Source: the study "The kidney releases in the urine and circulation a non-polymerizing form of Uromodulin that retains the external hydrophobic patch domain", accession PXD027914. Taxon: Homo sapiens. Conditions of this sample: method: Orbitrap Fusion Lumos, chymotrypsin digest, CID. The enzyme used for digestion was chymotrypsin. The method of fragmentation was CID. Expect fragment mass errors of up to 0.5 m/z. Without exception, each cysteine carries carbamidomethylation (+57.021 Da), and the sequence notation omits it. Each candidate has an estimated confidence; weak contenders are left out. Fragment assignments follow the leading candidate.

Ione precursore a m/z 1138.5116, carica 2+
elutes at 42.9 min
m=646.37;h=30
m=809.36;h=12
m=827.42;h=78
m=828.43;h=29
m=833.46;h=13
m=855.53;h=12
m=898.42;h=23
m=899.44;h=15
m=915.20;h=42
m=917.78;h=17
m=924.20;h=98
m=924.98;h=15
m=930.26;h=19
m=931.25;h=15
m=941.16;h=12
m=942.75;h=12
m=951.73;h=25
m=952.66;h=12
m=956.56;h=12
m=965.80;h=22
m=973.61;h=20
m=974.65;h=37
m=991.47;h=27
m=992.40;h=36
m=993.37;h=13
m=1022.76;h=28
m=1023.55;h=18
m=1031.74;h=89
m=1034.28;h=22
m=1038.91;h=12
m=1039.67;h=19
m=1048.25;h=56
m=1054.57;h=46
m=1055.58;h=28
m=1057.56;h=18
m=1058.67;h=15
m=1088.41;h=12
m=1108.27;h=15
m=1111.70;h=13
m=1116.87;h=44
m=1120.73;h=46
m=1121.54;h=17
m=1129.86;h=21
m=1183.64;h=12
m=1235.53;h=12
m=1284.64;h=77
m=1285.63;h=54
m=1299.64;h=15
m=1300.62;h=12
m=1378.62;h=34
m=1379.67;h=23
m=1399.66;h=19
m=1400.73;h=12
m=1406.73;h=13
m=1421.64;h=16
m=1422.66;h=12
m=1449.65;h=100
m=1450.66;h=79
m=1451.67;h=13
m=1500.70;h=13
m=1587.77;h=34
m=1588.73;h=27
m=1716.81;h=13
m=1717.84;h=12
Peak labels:
* 827.42 = y7
* 898.42 = y8
* 1054.57 = y9
* 1183.64 = y10
* 1284.64 = y11
* 1399.66 = y12
* 1500.70 = y13
* 1587.77 = y14
* 1716.81 = y15
* 951.73 = y17^2
* 1031.74 = y18^2
* 992.40 = b9
* 1378.62 = b12
* 1449.65 = b13
* 924.20 = b17^2
* 974.65 = b18^2
* 1048.25 = b19^2
* 809.36 = y7-H2O
* 1421.64 = a13
* 828.43 = y7 iso1
* 899.44 = y8 iso1
* 993.37 = b9 iso1
* 1055.58 = y9 iso1
* 1285.63 = y11 iso1
* 1379.67 = b12 iso1
* 1400.73 = y12 iso1
* 1450.66 = b13 iso1
* 1588.73 = y14 iso1
* 1717.84 = y15 iso1
Call: TLCGQESTDTERAPGKDTFY (confidence 99%)
Modified residues: only the fixed ones
Error: +1.0 ppm
Matched intensity: 63%
Bonds covered: 14 of 19
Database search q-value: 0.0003
Taxon: Homo sapiens
Measured neutral mass: 2275.009 Da
Cleavage: one end was not made by the enzyme
Residues the ladder does not order: T1-L2, G4-Q5, P14-D17